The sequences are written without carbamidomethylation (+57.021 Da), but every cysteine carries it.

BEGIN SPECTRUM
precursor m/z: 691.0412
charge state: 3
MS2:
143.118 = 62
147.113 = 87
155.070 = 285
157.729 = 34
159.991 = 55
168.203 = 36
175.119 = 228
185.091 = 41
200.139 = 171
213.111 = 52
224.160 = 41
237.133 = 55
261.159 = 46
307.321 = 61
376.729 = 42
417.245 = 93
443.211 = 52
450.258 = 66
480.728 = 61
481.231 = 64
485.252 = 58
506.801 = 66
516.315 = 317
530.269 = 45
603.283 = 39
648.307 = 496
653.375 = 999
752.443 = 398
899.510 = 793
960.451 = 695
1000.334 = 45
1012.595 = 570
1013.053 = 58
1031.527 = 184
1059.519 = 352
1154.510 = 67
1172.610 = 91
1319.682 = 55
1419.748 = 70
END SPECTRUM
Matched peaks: {"y1": 175.119, "y3": 417.245, "y4": 516.315, "y5": 653.375, "y6": 752.443, "y6^2+": 376.729, "y7": 899.510, "y7^2+": 450.258, "y8": 1012.595, "y8^2+": 506.801, "b4": 485.252, "b5": 648.307, "b9": 960.451, "b9^2+": 480.728, "b10": 1059.519, "b10^2+": 530.269, "b11": 1172.610, "b12": 1319.682, "b8-H2O^2+": 443.211, "a10": 1031.527, "internal-PS": 185.091, "internal-VH": 237.133, "internal-LF": 261.159, "b9^2+ isotope": 481.231}
Top hit: DRNVYPSAGVLFVHVLER, probability 99%
PTMs: none
Molecular formula: C94H147N27O26
Precursor error: +0.3 ppm
Bond coverage: 10 of 17
Source protein: Epsilon-sarcoglycan (SGCE, O43556)
Protein positions: 47-64
Neutral mass: 2070.102 Da
Stretches of unproven order: D1-V4, P6-G9, L16-E17

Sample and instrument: This sample is of Homo sapiens origin. Proteolytic enzyme: trypsin. Which instrument? Q Exactive. Fragment m/z values are singly charged equivalents where a charge could be assigned, and as recorded otherwise.